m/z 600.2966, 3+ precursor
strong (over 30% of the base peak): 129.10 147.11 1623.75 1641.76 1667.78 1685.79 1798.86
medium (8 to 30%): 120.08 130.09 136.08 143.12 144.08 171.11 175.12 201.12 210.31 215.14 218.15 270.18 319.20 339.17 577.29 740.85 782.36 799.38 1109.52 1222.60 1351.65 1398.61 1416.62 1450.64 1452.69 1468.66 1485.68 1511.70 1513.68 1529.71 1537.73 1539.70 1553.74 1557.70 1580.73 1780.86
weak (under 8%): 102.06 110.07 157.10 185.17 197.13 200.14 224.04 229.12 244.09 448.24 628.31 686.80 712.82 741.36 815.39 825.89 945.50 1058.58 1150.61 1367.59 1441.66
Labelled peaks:
147.11  y1 +K
218.15  y2 +A
319.20  y3 +T
448.24  y4 +E
577.29  y5 +E
1416.62  y13
1529.71  y14 +L
1685.79  y16 +GV
171.11  b2 +IG
270.18  b3 +V
1222.60  b12
1351.65  b13 +E
129.10  y1-H2O
130.09  y1-NH3
200.14  y2-H2O
201.12  y2-NH3
1398.61  y13-H2O
1511.70  y14-H2O
1667.78  y16-H2O
143.12  a2
157.10  internal GV
197.13  internal LT-H2O
215.14  internal LT
102.06  imm E
Putative peptide: IGVLTVLNGTTDEETAK with a calcium ion in place of two protons (+37.947 Da) (unlocalised)
Certainty: high, 90%
Close rivals: -
Protein's organism: Bacillus subtilis; Observed mass: 1797.868 Da

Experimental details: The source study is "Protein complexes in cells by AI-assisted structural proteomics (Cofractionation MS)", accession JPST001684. Organism(s): Bacillus subtilis subsp. subtilis str. 168. Sample details: strain: 168. Proteolysis: trypsin. Instrument for these spectra: Q Exactive.